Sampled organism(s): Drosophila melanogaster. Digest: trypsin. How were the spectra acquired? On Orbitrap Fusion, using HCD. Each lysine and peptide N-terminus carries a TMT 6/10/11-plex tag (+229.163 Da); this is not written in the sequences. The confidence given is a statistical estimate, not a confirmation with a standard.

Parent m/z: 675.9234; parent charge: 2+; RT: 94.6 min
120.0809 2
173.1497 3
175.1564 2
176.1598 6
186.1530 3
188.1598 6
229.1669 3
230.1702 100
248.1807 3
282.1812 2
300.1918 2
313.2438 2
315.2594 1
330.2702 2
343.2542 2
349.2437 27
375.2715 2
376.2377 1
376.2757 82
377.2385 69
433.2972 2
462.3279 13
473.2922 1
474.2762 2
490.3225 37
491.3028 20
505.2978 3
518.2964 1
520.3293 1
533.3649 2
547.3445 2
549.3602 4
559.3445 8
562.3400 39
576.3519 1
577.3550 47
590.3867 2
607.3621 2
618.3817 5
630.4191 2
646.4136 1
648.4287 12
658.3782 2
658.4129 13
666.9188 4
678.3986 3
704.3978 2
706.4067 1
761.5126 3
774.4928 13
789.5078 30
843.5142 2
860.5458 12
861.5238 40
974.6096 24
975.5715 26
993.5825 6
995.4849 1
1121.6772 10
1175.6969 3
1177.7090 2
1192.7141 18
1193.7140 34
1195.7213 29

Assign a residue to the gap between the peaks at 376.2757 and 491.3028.
The gap is 115.0271, which matches aspartate (D), residue mass 115.0269.

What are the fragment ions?
- y1, 376.2757
- y2, 491.3028
- y3, 562.3400
- y5, 774.4928
- y6, 861.5238
- y7, 974.6096
- b1, 377.2385
- b2, 490.3225
- b3, 577.3550
- b5, 789.5078
- b6, 860.5458
- b7, 975.5715
- y2-18, 473.2922
- y2-17, 474.2762
- y6-18, 843.5142
- b3-18, 559.3445
- b4-18, 658.4129
- a1, 349.2437
- a2, 462.3279
- a3, 549.3602
- a5, 761.5126
- precursor-18^2+, 666.9188
- ISV-18 internal, 282.1812
- ISV internal, 300.1918
- immonium F, 120.0809
- intact tag, 230.1702

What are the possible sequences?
{"FISVIADK": "99%"}